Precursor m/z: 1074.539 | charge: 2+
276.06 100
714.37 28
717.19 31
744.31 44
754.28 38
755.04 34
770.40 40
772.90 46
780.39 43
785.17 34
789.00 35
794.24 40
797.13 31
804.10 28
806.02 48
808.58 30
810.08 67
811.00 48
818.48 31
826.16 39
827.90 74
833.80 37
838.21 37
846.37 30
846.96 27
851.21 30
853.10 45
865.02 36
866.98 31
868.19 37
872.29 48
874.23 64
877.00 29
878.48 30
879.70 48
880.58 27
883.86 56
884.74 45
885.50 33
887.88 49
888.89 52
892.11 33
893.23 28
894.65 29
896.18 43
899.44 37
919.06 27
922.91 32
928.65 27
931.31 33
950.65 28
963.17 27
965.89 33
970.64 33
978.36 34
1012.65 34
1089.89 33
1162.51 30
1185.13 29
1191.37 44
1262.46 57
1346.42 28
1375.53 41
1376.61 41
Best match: VMGDKKLISSSSSSSVYDTR as its M+1 isotope
Assignment confidence: favoured, 65%
Alternatives: another sequence or form, outside chance, 35%
Identified fragments: 276.06 y2, 754.28 b7-18, 1262.46 y12, 1375.53 y13, 1376.61 y13 iso1

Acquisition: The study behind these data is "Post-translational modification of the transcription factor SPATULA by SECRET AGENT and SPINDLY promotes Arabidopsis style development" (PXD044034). Sample source (organism): Arabidopsis thaliana. Recorded for this sample: material: inflorescence. For digestion, trypsin was used. Fragmentation: HCD; instrument: Orbitrap Fusion. Low-resolution MS/MS; allow 0.5 m/z on fragment masses.